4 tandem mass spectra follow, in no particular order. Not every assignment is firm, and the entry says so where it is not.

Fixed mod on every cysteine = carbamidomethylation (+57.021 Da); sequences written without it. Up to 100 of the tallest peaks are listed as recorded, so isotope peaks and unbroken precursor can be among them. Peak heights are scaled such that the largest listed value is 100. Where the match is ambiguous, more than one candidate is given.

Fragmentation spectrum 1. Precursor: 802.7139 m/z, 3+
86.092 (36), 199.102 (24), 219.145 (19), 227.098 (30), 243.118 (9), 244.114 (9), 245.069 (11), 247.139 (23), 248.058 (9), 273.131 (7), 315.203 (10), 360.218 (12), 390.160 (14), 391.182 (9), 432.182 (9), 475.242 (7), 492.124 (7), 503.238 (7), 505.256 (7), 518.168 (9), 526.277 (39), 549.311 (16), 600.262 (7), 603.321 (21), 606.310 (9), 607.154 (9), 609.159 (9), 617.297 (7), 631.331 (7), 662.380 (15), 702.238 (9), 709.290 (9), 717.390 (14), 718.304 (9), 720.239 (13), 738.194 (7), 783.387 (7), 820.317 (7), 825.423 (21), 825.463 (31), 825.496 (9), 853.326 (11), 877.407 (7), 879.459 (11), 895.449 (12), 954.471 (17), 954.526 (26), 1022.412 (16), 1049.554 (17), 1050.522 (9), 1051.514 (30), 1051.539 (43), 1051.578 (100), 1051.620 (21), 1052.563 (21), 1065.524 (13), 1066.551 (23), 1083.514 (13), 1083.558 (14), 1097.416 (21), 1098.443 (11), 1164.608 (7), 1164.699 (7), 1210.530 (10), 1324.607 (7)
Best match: HHWRIHSKEKPFVCQECK 90%
Precursor mass error: -18.1 ppm
Taxon: Homo sapiens
Observed mass: 2405.120 Da
Residues the ladder does not order: W3-R4, I5-S7, K10-E16, C17-K18
Interpreted peaks: b9^2 (606.310); b4 (617.297); y14^2 (895.449); b7 (954.471); b16^2 (1050.522); y16^2 (1066.551); y10 (1324.607)

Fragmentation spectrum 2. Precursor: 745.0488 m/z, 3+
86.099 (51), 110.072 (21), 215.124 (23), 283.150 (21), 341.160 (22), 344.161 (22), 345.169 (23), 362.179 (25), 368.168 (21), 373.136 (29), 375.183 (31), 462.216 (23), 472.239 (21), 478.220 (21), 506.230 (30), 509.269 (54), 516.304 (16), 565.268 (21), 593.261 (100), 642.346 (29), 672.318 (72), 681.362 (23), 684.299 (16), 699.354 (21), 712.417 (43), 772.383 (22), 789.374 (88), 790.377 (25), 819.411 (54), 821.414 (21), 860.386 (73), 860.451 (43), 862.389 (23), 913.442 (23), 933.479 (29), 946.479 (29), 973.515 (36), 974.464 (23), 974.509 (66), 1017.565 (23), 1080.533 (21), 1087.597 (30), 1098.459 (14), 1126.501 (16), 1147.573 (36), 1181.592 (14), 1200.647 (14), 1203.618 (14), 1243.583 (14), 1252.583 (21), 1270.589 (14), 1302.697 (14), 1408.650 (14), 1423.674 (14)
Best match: [-17.0265]-QLGSHSPVALLNTLFYFNTK 90%
Precursor mass error: -14.9 ppm
Taxon: Homo sapiens
Observed mass: 2232.125 Da
Residues the ladder does not order: Q1-H5, P7-V8, A9-L10, T13-L14, F15-Y16, F17-K20
Interpreted peaks: immonium L/I (86.099); immonium H (110.072); y3-NH3 (345.169); b5 (506.230); y4 (509.269); a6 (565.268); b6 (593.261); b13-H2O^2 (642.346); b7-H2O (672.318); b8 (789.374); b8 M+1 (790.377); y6 (819.411); b10 (973.515); y9 (1147.573); b12 (1200.647)

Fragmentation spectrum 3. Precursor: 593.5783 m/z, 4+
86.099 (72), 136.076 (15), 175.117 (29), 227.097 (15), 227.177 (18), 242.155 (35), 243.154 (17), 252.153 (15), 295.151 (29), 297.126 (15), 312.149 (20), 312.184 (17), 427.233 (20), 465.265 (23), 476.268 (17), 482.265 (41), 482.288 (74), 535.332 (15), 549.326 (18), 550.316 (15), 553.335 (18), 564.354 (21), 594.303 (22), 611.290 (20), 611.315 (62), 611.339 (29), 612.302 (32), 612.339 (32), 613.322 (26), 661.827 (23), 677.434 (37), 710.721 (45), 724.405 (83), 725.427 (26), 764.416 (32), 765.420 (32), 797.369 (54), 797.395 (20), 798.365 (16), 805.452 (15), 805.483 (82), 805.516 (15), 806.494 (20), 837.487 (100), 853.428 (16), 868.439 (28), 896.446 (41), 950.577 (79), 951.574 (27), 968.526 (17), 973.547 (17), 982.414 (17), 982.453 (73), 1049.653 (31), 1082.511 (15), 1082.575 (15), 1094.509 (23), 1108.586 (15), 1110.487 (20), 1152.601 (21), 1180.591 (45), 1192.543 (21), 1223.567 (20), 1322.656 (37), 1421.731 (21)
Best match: LQGQPLRDGEEVVLLLEGIHR 99%
Precursor mass error: -7.5 ppm
Taxon: Homo sapiens
Observed mass: 2370.284 Da
Residues the ladder does not order: L1-Q2, G3-Q4, P5-E11, G18-H20
Interpreted peaks: immonium L/I (86.099); y1 (175.117); y2-NH3 (295.151); b4 (427.233); y4-NH3 (465.265); int PLRD (482.265); y4 (482.288); y5 (611.315); b11^2 (612.302); b12^2 (661.827); y19^3 (710.721); y6 (724.405); y7 (837.487); y8 (950.577); y8 M+1 (951.574); y9 (1049.653); b12 (1322.656); b13 (1421.731)

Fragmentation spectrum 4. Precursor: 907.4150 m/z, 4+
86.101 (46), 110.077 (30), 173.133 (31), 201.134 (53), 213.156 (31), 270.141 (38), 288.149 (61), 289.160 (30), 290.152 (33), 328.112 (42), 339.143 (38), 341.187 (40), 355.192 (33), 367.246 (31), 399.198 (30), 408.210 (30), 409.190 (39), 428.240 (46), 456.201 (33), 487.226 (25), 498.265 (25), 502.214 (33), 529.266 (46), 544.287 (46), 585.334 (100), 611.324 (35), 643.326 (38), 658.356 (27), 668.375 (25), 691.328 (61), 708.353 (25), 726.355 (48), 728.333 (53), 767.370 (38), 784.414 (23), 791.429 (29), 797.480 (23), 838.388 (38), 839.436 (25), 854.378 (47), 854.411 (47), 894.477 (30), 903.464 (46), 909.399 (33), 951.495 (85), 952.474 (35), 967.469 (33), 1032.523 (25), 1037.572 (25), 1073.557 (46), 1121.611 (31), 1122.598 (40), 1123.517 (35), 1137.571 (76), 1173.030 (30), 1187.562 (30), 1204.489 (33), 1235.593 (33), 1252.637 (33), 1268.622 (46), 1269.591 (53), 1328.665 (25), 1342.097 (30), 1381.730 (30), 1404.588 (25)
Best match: ISSIQATTAAGSGHPTSCCSAAEIM[+15.9949]AVLFFHTMR 50%; ISSIQATTAAGSGHPTSCCSAAEIMAVLFFHTM[+15.9949]R 10%
Positional isomers that this scan does not fully resolve.
Observed mass: 3625.631 Da
Interpreted peaks under the best match: b3-H2O (270.141); y2-H2O (288.149); y5 (691.328); b8-H2O (784.414); y6 (838.388); y7 (951.495); y9 (1121.611); y20^2 (1173.030); y10 (1268.622); y24^2 (1342.097); y11 (1381.730)

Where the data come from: Biological source: Homo sapiens. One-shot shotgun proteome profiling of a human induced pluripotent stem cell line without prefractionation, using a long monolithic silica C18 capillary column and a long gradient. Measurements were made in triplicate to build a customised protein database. Tryptic digest of 4 µg cell lysate injected directly onto a 2 m, 100 µm i.d. monolithic silica C18 capillary column; 8 h gradient at 500 nL/min; TripleTOF 5600. The proteins were cleaved with trypsin. Run on TripleTOF 5600.